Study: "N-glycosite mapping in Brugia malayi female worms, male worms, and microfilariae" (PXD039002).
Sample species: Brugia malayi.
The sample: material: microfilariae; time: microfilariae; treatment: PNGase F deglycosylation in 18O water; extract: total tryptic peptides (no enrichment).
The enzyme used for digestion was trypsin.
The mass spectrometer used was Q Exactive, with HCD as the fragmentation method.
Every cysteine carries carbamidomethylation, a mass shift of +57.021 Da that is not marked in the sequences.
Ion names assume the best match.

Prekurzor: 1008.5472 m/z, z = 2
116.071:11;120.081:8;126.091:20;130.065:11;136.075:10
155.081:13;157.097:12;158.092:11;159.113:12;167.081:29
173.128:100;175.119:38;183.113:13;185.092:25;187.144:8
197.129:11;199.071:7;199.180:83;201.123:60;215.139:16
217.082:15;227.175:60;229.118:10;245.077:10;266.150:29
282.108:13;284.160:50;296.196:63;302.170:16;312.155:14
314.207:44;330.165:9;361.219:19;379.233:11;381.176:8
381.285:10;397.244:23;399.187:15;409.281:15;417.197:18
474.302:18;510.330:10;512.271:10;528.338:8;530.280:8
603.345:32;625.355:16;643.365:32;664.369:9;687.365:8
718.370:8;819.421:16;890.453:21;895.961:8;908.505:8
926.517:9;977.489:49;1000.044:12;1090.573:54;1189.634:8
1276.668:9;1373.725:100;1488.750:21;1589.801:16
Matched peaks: y1 = 175.119; y3 = 361.219; y4 = 474.302; y5 = 603.345; y6 = 718.370; y7 = 819.421; y8 = 890.453; y9 = 977.489; y10 = 1090.573; y11 = 1189.634; y12 = 1276.668; y13 = 1373.725; y13++ = 687.365; y14 = 1488.750; y15 = 1589.801; b2 = 227.175; b3 = 314.207; b5 = 528.338; b6 = 643.365; b9 = 926.517; y1-NH3 = 158.092; b3-H2O = 296.196; b4-H2O = 409.281; b5-H2O = 510.330; b6-H2O = 625.355; b9-H2O = 908.505; a2 = 199.180; internal-PS-CO = 157.097; internal-PS-H2O = 167.081; internal-LS-CO = 173.128; internal-LS-H2O = 183.113; internal-PS = 185.092; internal-LT-CO = 187.144; internal-LT-H2O = 197.129; internal-TD-H2O = 199.071; internal-LS = 201.123; internal-LT = 215.139; internal-TD = 217.082; internal-DE = 245.077; internal-PSV-H2O = 266.150; internal-PSV = 284.160; internal-SLT = 302.170; internal-LTD-H2O = 312.155; internal-LTD = 330.165; internal-PSVL = 397.244; internal-DPSV = 399.187; internal-SLTD = 417.197
Candidate sequences:
* LLSLTDPSVLSATDELSVR, near certain
Modified residues: none
Calculated mass: 2015.0787 Da
Precursor mass error: +0.6 ppm
Explained intensity: 87%
Backbone bonds with an ion: 16 of 18
From protein: BMA-ENPL-1, isoform b (bma-enpl-1, A0A1P6C609)
Order not fixed by the main ion series: S17-V18